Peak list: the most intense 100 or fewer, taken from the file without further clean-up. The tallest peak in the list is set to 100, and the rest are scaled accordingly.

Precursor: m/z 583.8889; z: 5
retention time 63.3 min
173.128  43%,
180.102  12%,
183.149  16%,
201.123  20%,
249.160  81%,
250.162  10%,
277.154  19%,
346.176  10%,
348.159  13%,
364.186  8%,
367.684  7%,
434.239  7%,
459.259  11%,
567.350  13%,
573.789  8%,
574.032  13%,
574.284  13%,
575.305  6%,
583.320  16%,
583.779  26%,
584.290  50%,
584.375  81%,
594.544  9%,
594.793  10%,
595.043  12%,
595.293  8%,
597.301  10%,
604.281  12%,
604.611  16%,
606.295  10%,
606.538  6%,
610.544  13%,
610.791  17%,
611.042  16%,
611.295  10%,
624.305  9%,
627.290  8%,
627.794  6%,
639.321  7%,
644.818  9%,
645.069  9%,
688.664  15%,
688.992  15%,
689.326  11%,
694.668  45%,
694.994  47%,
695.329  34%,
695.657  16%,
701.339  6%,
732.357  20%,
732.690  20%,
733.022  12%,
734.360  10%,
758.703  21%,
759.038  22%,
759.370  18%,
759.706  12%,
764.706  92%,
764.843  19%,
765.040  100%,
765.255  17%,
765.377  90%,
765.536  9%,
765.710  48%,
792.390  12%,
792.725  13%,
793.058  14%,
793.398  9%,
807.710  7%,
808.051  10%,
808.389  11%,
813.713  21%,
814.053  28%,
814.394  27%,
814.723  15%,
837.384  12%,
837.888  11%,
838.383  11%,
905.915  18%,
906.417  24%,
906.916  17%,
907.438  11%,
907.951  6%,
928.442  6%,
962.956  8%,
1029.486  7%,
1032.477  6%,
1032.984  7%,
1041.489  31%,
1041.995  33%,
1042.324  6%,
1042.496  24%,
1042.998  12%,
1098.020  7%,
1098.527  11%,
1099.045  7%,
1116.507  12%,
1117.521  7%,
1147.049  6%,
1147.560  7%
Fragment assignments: 173.128 = internal-LS-28 | 201.123 = internal-LS | 249.160 = a2 | 250.162 = a2 iso1 | 277.154 = b2 | 346.176 = b3-18 | 348.159 = internal-SIM[+15.9949] | 364.186 = b3 | 367.684 = y5^2 | 434.239 = y3 | 459.259 = b4-18 | 597.301 = y4 | 604.281 = y14^3 | 604.611 = y14^3 iso1 | 606.295 = b5-18 | 624.305 = b5 | 627.290 = y10^2 | 627.794 = y10^2 iso1 | 694.668 = y17^3 | 732.357 = y18^3 | 732.690 = y18^3 iso1 | 733.022 = y18^3 iso2 | 734.360 = y5 | 764.706 = y19^3 | 765.040 = y19^3 iso1 | 765.377 = y19^3 iso2 | 765.710 = y19^3 iso3 | 813.713 = y20^3 | 814.053 = y20^3 iso1 | 814.394 = y20^3 iso2 | 814.723 = y20^3 iso3 | 837.384 = y13^2 | 837.888 = y13^2 iso1 | 838.383 = y13^2 iso2 | 905.915 = y14^2 | 906.417 = y14^2 iso1 | 906.916 = y14^2 iso2 | 928.442 = y7 | 1029.486 = y8 | 1032.477 = y17-18^2 | 1032.984 = y17-18^2 iso1 | 1041.489 = y17^2 | 1041.995 = y17^2 iso1 | 1042.496 = y17^2 iso2 | 1042.998 = y17^2 iso3 | 1098.020 = y18^2 | 1098.527 = y18^2 iso1 | 1116.507 = y9
Peptide: YLSIM[+15.9949]PLGTIHC[+57.0215]IFHSTGHHYTWK
Confidence in the match: 0.99
Also possible: none in contention
Formula: C135H195N35O34S2 | Calculated mass: 2914.4047 Da | Precursor error: +1.2 ppm | Intensity explained: 58% | Organism: Mus musculus | Precursor neutral mass: 2914.408 Da | Residues whose order the peaks leave open: Y1-L2, G8-I10, C12-F14, G18-H19, T22-K24

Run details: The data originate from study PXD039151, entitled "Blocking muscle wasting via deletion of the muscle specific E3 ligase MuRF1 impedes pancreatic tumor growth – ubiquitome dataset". Sample organism: Mus musculus. Experimental condition: material: tibialis anterior muscle (pooled); extract: diGly (K-ε-GG) ubiquitin remnant peptide enrichment. The protein sample was treated with trypsin for digestion. Acquisition details: instrument Orbitrap Fusion Lumos, fragmentation HCD.